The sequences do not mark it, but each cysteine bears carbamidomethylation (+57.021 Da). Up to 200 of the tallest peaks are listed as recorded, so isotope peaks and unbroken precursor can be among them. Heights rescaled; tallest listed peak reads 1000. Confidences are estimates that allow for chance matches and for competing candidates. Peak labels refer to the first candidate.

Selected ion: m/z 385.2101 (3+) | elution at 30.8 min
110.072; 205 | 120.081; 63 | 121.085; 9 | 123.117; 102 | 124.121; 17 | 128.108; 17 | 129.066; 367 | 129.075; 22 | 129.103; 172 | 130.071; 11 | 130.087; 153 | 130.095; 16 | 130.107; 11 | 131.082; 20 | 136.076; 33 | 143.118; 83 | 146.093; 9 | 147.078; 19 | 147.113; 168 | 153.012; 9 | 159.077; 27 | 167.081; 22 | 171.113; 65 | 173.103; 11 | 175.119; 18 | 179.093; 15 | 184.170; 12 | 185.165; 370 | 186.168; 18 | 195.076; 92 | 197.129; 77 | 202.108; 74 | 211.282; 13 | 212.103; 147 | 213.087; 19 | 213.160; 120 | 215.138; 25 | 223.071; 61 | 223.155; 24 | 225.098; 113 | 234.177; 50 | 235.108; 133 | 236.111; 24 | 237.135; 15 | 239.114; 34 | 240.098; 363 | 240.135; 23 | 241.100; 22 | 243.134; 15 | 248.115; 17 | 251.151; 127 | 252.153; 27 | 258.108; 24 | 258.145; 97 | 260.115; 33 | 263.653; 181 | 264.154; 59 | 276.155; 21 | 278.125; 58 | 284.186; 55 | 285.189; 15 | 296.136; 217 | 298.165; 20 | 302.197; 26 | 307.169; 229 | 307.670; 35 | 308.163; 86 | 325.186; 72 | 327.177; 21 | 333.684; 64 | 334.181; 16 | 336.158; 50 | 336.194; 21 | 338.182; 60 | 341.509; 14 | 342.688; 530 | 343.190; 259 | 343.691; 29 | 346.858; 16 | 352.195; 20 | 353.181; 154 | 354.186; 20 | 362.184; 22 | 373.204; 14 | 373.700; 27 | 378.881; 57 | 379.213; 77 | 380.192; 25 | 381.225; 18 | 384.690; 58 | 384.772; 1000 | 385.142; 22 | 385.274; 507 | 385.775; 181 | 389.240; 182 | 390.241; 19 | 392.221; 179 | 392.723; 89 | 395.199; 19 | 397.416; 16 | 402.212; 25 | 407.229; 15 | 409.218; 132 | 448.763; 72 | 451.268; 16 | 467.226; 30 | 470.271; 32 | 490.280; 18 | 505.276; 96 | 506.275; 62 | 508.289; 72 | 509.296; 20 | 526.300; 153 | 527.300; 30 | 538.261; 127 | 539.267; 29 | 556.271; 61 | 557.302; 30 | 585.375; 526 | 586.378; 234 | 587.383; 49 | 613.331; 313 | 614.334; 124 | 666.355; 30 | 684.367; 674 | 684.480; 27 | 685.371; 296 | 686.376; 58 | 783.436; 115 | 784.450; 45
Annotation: y1 +K = 147.113 | y2 +E = 276.155 | y3 +L = 389.240 | y4 +H = 526.300 | y4^2 = 263.653 | y5 +S = 613.331 | y5^2 = 307.169 | y6 +A = 684.367 | y6^2 = 342.688 | y7 +V = 783.436 | y7^2 = 392.221 | y8^2 +L = 448.763 | b2 +Q(+0.98)Q = 258.108 | y1-H2O = 129.103 | y1-NH3 = 130.087 | y2-H2O = 258.145 | y4-H2O = 508.289 | y5-H2O^2 = 298.165 | y6-H2O = 666.355 | y6-H2O^2 = 333.684 | b2-H2O = 240.098 | b3-H2O = 353.181 | precursor-H2O^3 = 379.213 | AS-CO internal = 131.082 | VA-CO internal = 143.118 | AS internal = 159.077 | VA internal = 171.113 | LV-CO internal = 185.165 | LV internal = 213.160 | LE-CO internal = 215.138 | HL-CO internal = 223.155 | SH internal = 225.098 | LE internal = 243.134 | HL internal = 251.151 | ASH-H2O internal = 278.125 | ASH internal = 296.136 | SHL internal = 338.182 | HLE-H2O internal = 362.184 | HLE internal = 380.192 | ASHL internal = 409.218 | SHLE internal = 467.226 | immonium H = 110.072 | LV-CO internal+i = 186.168 | b2-H2O+i = 241.100 | HL internal+i = 252.153 | y4^2+i = 264.154 | y5^2+i = 307.670 | y6^2+i = 343.190 | y6^2+2i = 343.691 | b3-H2O+i = 354.186 | y3+i = 390.241 | y7^2+i = 392.723 | y4-H2O+i = 509.296 | y4+i = 527.300 | y5+i = 614.334 | y6+i = 685.371 | y6+2i = 686.376
Interpretation: Q(+0.98)QLVASHLEK - 75%; QQ(+0.98)LVASHLEK - 10%; QQLVASHLEK with an M+1 precursor - 5%
From protein: Dynactin subunit 2 (DCTN2, Q13561)
Position in protein: 147-156
Precursor neutral mass: 1152.608 Da

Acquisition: Sample source (organism): Homo sapiens. Digested with trypsin. The fragmentation method was HCD.